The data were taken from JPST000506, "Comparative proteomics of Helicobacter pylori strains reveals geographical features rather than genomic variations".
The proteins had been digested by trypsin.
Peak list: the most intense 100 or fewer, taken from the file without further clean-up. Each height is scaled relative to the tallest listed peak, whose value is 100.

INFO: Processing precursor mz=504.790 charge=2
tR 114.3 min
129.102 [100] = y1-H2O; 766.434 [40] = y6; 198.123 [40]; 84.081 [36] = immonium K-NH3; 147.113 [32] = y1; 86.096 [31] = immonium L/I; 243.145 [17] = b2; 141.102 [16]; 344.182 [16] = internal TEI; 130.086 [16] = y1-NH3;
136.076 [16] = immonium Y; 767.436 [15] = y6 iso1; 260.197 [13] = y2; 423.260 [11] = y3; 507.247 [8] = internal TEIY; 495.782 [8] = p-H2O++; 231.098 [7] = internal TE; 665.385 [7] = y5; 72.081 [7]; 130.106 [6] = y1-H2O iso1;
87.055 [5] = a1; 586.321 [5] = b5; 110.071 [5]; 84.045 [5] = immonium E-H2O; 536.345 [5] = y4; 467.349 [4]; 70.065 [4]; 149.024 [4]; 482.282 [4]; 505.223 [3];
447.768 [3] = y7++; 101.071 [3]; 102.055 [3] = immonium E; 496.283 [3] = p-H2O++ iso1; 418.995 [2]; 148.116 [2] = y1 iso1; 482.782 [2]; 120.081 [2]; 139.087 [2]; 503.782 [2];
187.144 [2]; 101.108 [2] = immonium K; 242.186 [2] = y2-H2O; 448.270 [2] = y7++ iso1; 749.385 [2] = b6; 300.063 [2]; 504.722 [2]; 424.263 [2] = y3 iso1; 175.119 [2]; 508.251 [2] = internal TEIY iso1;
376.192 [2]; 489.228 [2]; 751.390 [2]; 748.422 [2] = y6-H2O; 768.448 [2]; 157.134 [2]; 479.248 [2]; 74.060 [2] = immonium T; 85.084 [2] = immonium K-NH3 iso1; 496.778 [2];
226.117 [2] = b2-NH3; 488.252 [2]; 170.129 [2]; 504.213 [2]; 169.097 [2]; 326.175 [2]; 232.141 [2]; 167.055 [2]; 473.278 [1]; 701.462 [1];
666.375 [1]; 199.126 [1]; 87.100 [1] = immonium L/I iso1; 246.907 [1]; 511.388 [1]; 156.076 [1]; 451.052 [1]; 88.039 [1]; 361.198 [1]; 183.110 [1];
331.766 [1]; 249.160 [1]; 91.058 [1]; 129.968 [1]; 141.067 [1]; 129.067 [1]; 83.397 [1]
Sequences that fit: {"(cam)-GKTEIYLK": "75%", "GK(cam)TEIYLK": "10%"}
Protein match: DNA gyrase subunit B (gyrB, P55992)
Taxon: Helicobacter pylori
Measured neutral mass: 1007.565 Da